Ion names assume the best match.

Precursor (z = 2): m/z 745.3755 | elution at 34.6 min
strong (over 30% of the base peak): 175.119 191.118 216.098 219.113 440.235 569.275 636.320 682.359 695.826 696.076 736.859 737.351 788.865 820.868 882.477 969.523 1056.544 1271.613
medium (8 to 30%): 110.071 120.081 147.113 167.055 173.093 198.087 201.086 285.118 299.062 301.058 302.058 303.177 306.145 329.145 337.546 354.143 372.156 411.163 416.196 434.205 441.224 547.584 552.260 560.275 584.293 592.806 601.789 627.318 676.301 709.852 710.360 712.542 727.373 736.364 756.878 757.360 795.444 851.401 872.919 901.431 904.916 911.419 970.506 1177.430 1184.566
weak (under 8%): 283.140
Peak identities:
m/z 175.119: y1
m/z 303.177: y2
m/z 440.235: y3
m/z 569.275: y4
m/z 682.359: y5
m/z 795.444: y6
m/z 882.477: y7
m/z 969.523: y8
m/z 1056.544: y9
m/z 592.806: y10++
m/z 1271.613: y11
m/z 636.320: y11++
m/z 709.852: y12++
m/z 219.113: b2
m/z 306.145: b3
m/z 434.205: b4
m/z 552.260: y4-NH3
m/z 584.293: y10-NH3++
m/z 627.318: y11-H2O++
m/z 416.196: b4-H2O
m/z 191.118: a2
m/z 736.364: p-H2O++
m/z 736.859: p-NH3++
m/z 198.087: int SQ-H2O
m/z 216.098: int SQ
m/z 110.071: imm(H)
m/z 120.081: imm(F)
Rank 1: AFSQSSSLIEHQR (prob. 0.98)
Modifications: none
Chemical formula: C63H100N20O22
Precursor error: +2.9 ppm
Matched intensity: 61%
Backbone bonds with an ion: 12 of 12
Taxon: Homo sapiens
Residues the ladder does not order: none

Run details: Source organism: Homo sapiens. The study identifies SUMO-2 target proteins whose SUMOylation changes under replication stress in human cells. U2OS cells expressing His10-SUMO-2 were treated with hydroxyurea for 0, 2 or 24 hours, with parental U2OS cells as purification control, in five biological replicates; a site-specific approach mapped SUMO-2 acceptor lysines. The sample: strain: U2OS; extract: His10-SUMO-2 conjugate purification (denaturing). Proteins were subjected to digestion with trypsin. The fragmentation method was HCD.